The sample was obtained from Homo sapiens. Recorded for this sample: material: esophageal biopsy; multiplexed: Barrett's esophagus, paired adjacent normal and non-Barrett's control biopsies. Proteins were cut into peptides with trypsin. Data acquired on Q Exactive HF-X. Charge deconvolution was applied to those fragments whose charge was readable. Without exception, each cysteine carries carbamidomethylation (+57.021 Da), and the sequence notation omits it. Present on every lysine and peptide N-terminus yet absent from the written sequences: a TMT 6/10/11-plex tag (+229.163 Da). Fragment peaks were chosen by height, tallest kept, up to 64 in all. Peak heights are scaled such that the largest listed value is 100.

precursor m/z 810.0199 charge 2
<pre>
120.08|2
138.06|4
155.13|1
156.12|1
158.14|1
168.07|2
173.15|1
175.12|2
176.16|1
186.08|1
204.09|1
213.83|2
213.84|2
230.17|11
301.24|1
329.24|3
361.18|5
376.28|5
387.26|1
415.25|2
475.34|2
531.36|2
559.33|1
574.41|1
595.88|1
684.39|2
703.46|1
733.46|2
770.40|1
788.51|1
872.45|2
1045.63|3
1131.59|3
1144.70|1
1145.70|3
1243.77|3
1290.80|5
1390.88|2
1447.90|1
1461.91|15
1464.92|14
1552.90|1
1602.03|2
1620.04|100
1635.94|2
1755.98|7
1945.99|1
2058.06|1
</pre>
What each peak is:
y1: 376.28
y2: 475.34
y3: 574.41
y4: 703.46
y7: 1290.80
b1: 329.24
b3: 559.33
b5: 1045.63
b6: 1144.70
b7: 1243.77
a1: 301.24
tag ion: 230.17
Hits:
  VTEKEVVK [strong]
Error: -1.3 ppm; Matched intensity: 17%; Cleavages seen: 6 of 7; From protein: Periplakin (PPL, O60437); Position in protein: 1052-1059; Residues the ladder does not order: T2-E3